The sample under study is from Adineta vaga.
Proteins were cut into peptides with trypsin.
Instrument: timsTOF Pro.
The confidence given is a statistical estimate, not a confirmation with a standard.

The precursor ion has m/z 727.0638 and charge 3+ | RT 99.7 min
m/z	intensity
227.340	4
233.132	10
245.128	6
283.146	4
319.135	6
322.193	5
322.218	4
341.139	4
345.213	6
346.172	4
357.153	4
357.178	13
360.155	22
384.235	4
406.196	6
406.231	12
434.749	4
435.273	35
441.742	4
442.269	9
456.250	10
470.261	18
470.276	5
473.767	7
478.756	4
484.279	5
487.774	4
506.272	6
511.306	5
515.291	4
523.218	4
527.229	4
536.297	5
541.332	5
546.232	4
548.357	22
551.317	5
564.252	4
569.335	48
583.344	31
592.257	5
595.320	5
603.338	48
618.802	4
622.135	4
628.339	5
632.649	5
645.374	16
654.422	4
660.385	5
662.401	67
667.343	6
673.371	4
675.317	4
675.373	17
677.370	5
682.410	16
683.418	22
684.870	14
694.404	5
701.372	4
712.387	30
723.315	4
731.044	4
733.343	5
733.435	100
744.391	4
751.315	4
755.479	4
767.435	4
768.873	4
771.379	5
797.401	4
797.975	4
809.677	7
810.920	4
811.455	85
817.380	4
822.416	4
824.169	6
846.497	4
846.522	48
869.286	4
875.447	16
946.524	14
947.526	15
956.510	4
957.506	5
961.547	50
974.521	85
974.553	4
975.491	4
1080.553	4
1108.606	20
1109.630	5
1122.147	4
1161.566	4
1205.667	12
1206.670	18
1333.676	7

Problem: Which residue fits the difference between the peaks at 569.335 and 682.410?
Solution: The spacing of 113.075 matches leucine or isoleucine (L/I), whose residue mass is 113.084.

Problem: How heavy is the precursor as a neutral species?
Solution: Neutral mass: 2178.170 Da; formula: (m/z − 1.00728) × 3.

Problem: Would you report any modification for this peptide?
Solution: No, none.

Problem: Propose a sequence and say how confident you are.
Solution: VPTTGIIEYPFDLANIIFR
Confidence in the match: very strong
Also possible: none found

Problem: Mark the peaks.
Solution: 733.44 -> y6 | 811.46 -> b8 | 974.52 -> b9 | 662.40 -> y5 | 961.55 -> y8 | 569.34 -> b6 | 846.52 -> y7 | 603.34 -> y10++ | 435.27 -> y3 | 583.34 -> int. PTTGII | 548.36 -> y4 | 360.16 -> int. PFD | 1108.61 -> y9 | 470.26 -> int. PTTGI | 682.41 -> b7 | 645.37 -> y5-NH3 | 947.53 -> a9 M+1 | 946.52 -> a9 | 684.87 -> y11++ | 357.18 -> int. PTTG | 1205.67 -> y10 | 456.25 -> b5 | 1333.68 -> b12 | 406.20 -> int. IEY | 245.13 -> int. PF | 541.33 -> a6 | 322.19 -> y2 | 551.32 -> b6-H2O | 956.51 -> b9-H2O | 523.22 -> int. YPFD | 654.42 -> a7

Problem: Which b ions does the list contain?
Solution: b5, b6, b7, b8, b9 and b12.

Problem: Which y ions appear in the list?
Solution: y2, y3, y4, y5, y6, y7, y8, y9, y10 and y11.

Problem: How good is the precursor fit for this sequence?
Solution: Taking 727.0648 as the calculated m/z, the error equals -1.3 ppm.

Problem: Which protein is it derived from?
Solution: Guanine nucleotide-binding protein subunit alpha (EDS130_LOCUS18859, A0A814MGU5, Adineta ricciae), residues 179 to 197; the same sequence is also encoded elsewhere (other genes: 3).